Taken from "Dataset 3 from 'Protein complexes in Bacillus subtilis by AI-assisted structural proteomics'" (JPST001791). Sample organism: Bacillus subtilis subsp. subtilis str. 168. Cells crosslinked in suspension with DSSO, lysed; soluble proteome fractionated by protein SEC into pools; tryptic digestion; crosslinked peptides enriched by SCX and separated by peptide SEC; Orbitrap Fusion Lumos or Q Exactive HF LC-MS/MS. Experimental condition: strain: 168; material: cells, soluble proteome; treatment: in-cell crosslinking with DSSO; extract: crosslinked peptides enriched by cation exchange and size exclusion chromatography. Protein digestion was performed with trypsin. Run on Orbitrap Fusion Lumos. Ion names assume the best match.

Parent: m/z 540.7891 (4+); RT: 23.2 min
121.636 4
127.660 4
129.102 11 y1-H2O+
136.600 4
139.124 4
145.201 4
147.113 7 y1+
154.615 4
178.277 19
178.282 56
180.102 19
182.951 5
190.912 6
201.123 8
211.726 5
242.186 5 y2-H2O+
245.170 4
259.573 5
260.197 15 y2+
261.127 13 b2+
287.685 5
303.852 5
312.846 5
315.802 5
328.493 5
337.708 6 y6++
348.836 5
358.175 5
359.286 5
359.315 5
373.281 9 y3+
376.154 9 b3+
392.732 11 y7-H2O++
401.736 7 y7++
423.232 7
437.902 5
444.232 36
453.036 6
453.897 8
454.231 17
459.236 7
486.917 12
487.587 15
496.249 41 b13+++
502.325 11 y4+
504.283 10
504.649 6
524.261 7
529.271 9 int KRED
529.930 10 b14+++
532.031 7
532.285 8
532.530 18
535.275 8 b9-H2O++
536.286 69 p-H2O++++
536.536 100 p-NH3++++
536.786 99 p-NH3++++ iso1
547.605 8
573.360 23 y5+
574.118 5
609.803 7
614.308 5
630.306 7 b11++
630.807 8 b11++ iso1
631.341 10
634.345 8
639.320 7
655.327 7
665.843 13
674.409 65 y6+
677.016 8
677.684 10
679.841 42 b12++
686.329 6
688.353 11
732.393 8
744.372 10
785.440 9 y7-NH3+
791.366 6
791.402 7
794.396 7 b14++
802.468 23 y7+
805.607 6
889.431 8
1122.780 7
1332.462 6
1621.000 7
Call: LM(+15.99)DIANKREDGVQTAEILK [secure, 99%]
Modifications: oxidation on M2 | Calculated mass: 2159.1256 Da | Explained intensity: 54% | Organism: Bacillus subtilis | Measured neutral mass: 2159.127 Da | Order not shown by the fragments: L1-M2, I4-G11